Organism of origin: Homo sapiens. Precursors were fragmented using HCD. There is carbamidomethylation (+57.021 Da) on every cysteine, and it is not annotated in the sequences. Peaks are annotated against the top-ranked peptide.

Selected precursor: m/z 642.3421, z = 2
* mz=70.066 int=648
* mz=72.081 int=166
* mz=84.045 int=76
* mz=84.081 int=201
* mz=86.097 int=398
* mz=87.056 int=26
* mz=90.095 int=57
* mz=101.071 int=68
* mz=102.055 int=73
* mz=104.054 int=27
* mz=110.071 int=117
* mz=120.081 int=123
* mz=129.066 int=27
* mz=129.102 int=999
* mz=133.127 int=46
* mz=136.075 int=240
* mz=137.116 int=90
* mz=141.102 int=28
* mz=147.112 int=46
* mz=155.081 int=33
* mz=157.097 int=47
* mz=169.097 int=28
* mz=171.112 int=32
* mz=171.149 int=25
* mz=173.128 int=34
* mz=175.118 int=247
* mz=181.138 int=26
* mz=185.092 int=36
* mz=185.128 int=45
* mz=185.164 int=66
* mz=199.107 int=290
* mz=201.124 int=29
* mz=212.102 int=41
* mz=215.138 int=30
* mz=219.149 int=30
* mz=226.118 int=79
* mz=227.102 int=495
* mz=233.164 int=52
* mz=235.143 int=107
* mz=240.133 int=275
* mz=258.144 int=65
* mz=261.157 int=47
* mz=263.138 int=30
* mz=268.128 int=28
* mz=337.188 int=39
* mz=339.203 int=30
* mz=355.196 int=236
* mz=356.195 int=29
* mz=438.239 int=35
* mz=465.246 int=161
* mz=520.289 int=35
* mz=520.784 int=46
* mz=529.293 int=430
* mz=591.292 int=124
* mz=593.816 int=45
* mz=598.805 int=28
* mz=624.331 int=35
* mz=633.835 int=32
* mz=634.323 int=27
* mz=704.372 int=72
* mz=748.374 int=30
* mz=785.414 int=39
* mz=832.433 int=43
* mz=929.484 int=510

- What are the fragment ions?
  y1 +R 175.118 | y5 591.292 | y6 +L 704.372 | y7 +Q 832.433 | y8 +P 929.484 | y8^2+ 465.246 | y9^2+ +K 529.293 | y10^2+ +E 593.816 | b2 +PE 227.102 | b3 +K 355.196 | y9-18^2+ 520.289 | y9-17^2+ 520.784 | b3-18 337.188 | a2 199.107 | internal LG 171.112 | internal PQ 226.118 | internal EK-18 240.133 | internal EK 258.144 | internal PQL 339.203 | immonium P 70.066 | immonium E-18 84.045 | immonium K-17 84.081 | immonium L/I 86.097 | immonium Q 101.071 | immonium E 102.055 | immonium M 104.054

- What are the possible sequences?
  PEKPQLGMIDR 0.99

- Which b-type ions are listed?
  b2 and b3.

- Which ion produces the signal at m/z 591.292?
  The peak at m/z 591.292 is y5: the last 5 residues (GMIDR), charge 1+.

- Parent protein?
  Poly [ADP-ribose] polymerase 1 (PARP1, P09874), residues 146 to 156.